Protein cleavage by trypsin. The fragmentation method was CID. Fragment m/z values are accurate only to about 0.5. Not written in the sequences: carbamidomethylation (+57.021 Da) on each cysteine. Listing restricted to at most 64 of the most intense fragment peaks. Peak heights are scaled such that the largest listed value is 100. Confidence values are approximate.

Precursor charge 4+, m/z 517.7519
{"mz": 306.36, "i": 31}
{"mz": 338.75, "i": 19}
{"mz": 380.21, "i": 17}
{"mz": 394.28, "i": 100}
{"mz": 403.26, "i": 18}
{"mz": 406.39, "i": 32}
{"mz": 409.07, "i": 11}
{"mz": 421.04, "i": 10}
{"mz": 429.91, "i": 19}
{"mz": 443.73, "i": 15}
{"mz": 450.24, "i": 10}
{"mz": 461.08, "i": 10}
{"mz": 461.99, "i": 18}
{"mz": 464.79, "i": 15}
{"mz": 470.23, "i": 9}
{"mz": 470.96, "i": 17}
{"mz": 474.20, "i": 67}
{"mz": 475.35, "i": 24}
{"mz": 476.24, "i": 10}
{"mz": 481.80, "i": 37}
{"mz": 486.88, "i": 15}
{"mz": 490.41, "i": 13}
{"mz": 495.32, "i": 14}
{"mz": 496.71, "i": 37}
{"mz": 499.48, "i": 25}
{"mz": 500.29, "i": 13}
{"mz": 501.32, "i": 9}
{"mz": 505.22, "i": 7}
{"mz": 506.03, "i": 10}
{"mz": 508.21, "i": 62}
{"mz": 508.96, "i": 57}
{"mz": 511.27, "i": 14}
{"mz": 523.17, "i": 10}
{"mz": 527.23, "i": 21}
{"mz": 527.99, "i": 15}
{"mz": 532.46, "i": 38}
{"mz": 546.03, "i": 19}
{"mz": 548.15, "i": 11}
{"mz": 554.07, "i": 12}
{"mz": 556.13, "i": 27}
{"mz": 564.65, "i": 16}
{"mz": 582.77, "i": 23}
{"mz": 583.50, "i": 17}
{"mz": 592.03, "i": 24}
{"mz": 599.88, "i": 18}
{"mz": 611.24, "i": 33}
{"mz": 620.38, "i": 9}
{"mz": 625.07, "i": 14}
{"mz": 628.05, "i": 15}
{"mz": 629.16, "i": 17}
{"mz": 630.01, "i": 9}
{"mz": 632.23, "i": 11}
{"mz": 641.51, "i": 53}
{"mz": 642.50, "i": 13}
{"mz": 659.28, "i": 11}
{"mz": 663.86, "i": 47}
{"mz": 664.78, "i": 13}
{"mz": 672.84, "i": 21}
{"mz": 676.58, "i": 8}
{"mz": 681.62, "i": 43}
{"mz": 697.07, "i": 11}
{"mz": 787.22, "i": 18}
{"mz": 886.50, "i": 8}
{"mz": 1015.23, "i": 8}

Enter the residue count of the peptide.
Length: 17 residues.

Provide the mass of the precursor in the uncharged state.
2066.978 Da, found by subtracting 1.00728 from the m/z and multiplying the difference by 4.

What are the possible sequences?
{"(-17.03)-QCHHLQVEIESLHAVER": "strong"}

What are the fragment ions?
mz,ion
306.36,y5++
394.28,b6++
403.26,y3+
406.39,y7++
409.07,b3+
443.73,b7++
470.96,y8++
474.20,y4+
475.35,y4+ isotope
508.21,b8++
527.23,y9++
532.46,b13+++
546.03,b4+
564.65,b9++
592.03,y10++
611.24,y5+
629.16,b10++
641.51,y11++
659.28,b5+
663.86,b11-H2O++
672.84,b11++
787.22,b6+
886.50,b7+
1015.23,b8+

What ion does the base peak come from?
The annotation at m/z 394.28 is b6++, which stands for the first 6 residues (QCHHLQ), charge 2+.